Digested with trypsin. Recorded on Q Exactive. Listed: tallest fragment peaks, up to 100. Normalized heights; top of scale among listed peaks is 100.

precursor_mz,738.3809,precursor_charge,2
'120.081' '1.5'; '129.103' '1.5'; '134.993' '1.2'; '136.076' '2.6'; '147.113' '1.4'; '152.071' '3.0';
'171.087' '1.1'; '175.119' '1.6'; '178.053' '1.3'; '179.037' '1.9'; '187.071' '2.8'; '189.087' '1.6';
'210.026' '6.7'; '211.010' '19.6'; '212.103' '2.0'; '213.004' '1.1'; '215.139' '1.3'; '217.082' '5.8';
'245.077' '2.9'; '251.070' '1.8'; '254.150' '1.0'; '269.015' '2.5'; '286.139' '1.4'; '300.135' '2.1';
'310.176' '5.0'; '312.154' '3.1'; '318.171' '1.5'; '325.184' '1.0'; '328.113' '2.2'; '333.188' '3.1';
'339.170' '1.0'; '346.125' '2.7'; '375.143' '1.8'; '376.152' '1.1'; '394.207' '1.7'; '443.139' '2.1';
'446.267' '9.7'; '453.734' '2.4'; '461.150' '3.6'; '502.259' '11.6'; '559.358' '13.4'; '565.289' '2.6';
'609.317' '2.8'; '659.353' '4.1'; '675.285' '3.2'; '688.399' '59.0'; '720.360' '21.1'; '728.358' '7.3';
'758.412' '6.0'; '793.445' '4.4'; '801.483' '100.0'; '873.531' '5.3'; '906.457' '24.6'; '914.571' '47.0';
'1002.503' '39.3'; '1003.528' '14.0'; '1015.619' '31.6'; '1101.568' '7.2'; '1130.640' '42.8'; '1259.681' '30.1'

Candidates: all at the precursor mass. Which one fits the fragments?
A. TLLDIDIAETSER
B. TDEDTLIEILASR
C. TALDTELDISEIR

B; TDEDTLIEILASR.

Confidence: firm, 99%
Annotated peaks:
175.119: y1
189.087: a2
215.139: int. TL
217.082: b2
245.077: int. DE
328.113: b3-H2O
333.188: y3
346.125: b3
443.139: b4-H2O
446.267: y4
461.150: b4
559.358: y5
675.285: b6
688.399: y6
801.483: y7
914.571: y8
1015.619: y9
1130.640: y10
1259.681: y11